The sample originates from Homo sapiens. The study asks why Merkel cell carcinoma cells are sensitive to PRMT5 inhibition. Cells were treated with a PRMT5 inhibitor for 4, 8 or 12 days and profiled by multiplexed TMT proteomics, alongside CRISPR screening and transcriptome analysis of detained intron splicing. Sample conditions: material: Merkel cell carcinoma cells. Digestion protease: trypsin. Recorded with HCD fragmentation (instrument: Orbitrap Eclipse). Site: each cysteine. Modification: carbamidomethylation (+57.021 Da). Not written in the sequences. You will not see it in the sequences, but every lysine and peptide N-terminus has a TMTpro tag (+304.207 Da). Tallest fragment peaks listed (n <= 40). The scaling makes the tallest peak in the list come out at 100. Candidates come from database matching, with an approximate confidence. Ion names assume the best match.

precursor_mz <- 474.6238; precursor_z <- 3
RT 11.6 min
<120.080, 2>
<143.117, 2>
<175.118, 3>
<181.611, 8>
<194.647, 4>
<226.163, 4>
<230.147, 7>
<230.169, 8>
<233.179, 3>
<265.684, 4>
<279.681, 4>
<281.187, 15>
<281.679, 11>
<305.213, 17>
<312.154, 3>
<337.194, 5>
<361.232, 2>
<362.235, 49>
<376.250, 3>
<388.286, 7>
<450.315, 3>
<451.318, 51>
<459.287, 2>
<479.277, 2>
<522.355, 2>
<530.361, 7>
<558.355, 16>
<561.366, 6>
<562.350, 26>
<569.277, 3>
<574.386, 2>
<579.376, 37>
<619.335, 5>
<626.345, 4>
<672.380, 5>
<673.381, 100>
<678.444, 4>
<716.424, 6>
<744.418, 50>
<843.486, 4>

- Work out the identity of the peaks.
  226.163 (y1 2+) | 281.679 (y2-NH3 2+) | 305.213 (intact tag) | 312.154 (int PVD) | 362.235 (b1) | 451.318 (y1) | 459.287 (b2) | 530.361 (a3) | 558.355 (b3) | 561.366 (y2-H2O) | 562.350 (y2-NH3) | 579.376 (y2) | 673.381 (b4) | 678.444 (y3) | 716.424 (a5) | 744.418 (b5) | 843.486 (b6)

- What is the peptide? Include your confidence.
  GPVDAVQK
Probability correct: 0.99
Next best: -